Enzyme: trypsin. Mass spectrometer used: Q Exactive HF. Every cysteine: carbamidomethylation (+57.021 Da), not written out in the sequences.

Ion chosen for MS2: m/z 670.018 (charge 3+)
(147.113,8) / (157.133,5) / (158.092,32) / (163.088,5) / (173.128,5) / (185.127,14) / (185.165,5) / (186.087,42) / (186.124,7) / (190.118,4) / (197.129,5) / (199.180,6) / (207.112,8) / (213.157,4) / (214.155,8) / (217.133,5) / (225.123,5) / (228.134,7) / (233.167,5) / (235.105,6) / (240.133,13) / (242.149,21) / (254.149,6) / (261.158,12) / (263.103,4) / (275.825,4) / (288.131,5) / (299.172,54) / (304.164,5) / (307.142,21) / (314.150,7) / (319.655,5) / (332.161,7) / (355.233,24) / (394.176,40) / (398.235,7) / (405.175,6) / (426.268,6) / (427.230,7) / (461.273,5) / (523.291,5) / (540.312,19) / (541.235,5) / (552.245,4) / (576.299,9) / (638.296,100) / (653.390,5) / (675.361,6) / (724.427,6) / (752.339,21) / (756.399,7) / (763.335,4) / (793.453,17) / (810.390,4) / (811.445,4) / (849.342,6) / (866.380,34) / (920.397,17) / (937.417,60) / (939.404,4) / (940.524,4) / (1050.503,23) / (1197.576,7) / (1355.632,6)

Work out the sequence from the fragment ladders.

For precursor m/z 670.018 and charge 3+: neutral mass 2007.032 Da.

y series, C-terminal end first, starting from the mass of water plus a proton (19.018):
y1 147.113: +128.095 = K
y2 307.142: +160.029 = C(+57.02)
y3 394.176: +87.034 = S
y5 638.296: +244.120 = a gap consistent with F + P, or L/I + M
y6 752.339: +114.043 = N
y7 866.380: +114.041 = N
y8 937.417: +71.037 = A
y9 1050.503: +113.086 = L/I
y10 1197.576: +147.073 = F
y12 1355.632: +158.056 = a gap consistent with A + S, or G + T
Step from the final y ion to the whole peptide (MH+): 652.41 = a gap of unknown composition

Stepping through the b ions from the N-terminus, beginning from a proton (1.007):
b2 186.087: +185.080 = a gap consistent with A + N, or G + Q
b3 299.172: +113.085 = L/I
b4 427.230: +128.058 = Q
b5 540.312: +113.082 = L/I
b6 653.390: +113.078 = L/I
b7 724.427: +71.037 = A

Across the two ladders, b 724.427 to the complement of y 1197.576: 87.04 = S

Putting the steps together: [185.080]LQLLASFLANN[244.120]SCK. This is not a full sequence. Leu and Ile weigh the same, so both are written L.

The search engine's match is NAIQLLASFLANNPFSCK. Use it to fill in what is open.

185.080 Da is NA, whose residues add up to 185.080.
244.120 Da is PF, whose residues add up to 244.121.
The whole peptide comes to 2007.025 Da, against 2007.032 measured.

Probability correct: 0.99
Fragment annotation: y1 147.113, AI-CO internal 157.133, a2 158.092, AI internal 185.127, b2 186.087, SF-CO internal 207.112, IQ-CO internal 214.155, FL-CO internal 233.167, SF internal 235.105, IQ internal 242.149, FL internal 261.158, b3 299.172, y2 307.142, PFS-H2O internal 314.150, y5^2 319.655, PFS internal 332.161, IQL internal 355.233, y3 394.176, AIQL internal 426.268, b4 427.230, b5-NH3 523.291, b5 540.312, y5 638.296, b6 653.390, b7 724.427, y6 752.339, b8-H2O 793.453, y7 866.380, y8-NH3 920.397, y8 937.417, b9-H2O 940.524, y9 1050.503, y10 1197.576, y12 1355.632